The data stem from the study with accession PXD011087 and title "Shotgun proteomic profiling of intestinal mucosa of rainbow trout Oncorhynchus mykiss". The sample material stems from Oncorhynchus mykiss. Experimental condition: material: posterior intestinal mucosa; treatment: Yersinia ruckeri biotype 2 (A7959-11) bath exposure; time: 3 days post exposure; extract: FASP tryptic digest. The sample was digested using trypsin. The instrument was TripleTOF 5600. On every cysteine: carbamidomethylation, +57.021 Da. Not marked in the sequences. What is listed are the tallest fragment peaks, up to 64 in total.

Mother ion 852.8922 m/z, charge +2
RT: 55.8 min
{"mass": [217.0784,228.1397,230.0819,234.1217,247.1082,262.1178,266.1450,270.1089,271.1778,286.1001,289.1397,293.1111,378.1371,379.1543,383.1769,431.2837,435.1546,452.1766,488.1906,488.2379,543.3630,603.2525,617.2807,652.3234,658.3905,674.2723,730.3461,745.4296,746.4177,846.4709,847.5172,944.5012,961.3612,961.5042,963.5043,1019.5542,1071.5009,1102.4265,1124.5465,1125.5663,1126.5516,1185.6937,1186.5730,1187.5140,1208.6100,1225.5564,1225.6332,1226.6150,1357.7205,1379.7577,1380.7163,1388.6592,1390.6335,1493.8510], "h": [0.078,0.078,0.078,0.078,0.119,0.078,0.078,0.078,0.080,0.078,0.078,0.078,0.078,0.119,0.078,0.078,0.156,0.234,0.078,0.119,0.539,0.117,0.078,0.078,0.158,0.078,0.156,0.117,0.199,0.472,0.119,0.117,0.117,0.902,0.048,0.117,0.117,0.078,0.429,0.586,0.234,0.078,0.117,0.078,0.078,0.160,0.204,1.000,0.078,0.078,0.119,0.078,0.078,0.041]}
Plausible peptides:
- SDGGYTYDTSDLAALR (90%)
Chemical formula: C72H109N19O29; Bonds covered: 7 of 15; Order not shown by the fragments: S1-G4, Y5-T6, L12-R16
Assignments: y2-NH3 (271.18); y5 (543.36); y6 (658.39); y7 (745.43); y8 (846.47); y9 (961.50); y10 (1124.55); y12 (1388.66)